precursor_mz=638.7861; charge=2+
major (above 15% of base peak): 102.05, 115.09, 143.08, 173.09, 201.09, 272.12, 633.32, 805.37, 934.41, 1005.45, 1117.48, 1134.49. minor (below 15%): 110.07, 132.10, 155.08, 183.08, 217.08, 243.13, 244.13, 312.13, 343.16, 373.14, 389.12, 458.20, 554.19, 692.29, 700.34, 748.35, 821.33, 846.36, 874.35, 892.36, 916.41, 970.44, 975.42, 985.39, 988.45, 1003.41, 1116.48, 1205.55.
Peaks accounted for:
| m/z | ion |
|---|---|
| 1005.45 | y9 |
| 143.08 | b2 |
| 805.37 | y7 |
| 934.41 | y8 |
| 272.12 | b3 |
| 115.09 | a2 |
| 102.05 | imm E |
| 1134.49 | y10 |
| 201.09 | int(AE) |
| 173.09 | int(AE-CO) |
| 633.32 | y5 |
| 1117.48 | y10-H2O iso1 |
| 132.10 | y1 |
| 1116.48 | y10-H2O |
| 243.13 | y2-H2O |
| 916.41 | y8-H2O |
| 183.08 | int(AE-H2O) |
| 458.20 | int(EGDR) |
| 244.13 | a3 |
| 343.16 | b4 |
| 217.08 | int(ES) |
| 748.35 | y6 |
Peptide: AAEAEGDRESEL
Match confidence: very strong
Modified residues: none
Monoisotopic mass: 1275.5579 Da
Precursor error: -0.2 ppm
Cleavages seen: 7 of 11
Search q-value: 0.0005
Protein match: Apolipoprotein B receptor (APOBR, Q0VD83)
Residues: 659-670
Residues whose order the peaks leave open: R8-E11

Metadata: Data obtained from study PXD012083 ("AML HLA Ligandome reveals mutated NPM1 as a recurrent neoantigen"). Taxon: Homo sapiens. Experimental condition: material: peripheral blood mononuclear cells; clinical group: acute myeloid leukemia; extract: HLA-bound peptides (immunoprecipitation). Enzyme: none (no digestion step). Fragmentation by HCD.